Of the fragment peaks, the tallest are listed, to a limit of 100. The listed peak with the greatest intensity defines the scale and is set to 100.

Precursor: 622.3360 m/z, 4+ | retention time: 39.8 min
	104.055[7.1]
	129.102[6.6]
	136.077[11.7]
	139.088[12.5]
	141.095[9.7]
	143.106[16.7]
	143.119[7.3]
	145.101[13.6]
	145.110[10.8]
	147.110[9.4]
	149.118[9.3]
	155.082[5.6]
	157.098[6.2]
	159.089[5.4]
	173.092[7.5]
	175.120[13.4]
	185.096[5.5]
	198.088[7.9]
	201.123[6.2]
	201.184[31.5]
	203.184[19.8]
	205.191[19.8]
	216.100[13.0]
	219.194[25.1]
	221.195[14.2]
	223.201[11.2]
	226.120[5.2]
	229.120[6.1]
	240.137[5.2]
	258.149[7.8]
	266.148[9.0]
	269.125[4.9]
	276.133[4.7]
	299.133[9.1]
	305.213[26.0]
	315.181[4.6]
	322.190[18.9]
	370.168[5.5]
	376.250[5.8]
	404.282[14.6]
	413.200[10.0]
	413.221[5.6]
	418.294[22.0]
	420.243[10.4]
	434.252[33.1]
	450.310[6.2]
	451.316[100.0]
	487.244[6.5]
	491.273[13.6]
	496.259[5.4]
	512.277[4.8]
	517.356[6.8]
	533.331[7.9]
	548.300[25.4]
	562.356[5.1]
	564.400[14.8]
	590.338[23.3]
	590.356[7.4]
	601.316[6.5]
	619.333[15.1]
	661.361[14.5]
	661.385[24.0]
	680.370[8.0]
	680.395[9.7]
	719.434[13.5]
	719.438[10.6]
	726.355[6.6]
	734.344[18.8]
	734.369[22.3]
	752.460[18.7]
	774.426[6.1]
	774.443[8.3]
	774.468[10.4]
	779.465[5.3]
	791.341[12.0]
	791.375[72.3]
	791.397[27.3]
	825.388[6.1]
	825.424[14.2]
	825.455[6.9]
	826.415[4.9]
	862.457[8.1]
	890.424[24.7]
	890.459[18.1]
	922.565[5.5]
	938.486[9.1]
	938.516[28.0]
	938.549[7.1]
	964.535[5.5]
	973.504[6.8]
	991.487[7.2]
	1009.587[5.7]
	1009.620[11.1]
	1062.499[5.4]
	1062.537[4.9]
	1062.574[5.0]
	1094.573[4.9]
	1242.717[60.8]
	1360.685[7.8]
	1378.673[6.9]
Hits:
1. [+304.2054]-EGGADGVTATNTVSGLMGLK[+304.2054] (confidence 0.99)
Mods: an iTRAQ 8-plex tag on the N-terminus and an iTRAQ 8-plex tag on K20
Elemental formula: C91[13C]14H180N28[15N]2O36S
Monoisotopic mass: 2485.3308 Da
Precursor mass error: -6.4 ppm
Explained intensity: 32%
Order not fixed by the main ion series: T10-T12, G15-L16, M17-G18
What each peak is: imm. M 104.055, cleaved tag 305.213, b(1) 434.252, y(1) 451.316, b(2) 491.273, b(3) 548.300, y(2) 564.400, b(4)-H2O 601.316, b(4) 619.333, b(5) 734.369, y(4) 752.460, b(6) 791.375, a(7) 862.457, b(7) 890.459, y(6) 922.565, b(8)-H2O 973.504, b(8) 991.487, y(7) 1009.587, b(9) 1062.537, b(12)-H2O 1360.685, b(12) 1378.673

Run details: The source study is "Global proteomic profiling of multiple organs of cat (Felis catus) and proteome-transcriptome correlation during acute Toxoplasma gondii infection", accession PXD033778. Species: Felis catus. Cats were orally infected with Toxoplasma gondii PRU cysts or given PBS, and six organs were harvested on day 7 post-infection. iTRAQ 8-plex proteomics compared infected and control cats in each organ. The proteins underwent trypsin digestion. Measured on TripleTOF 5600.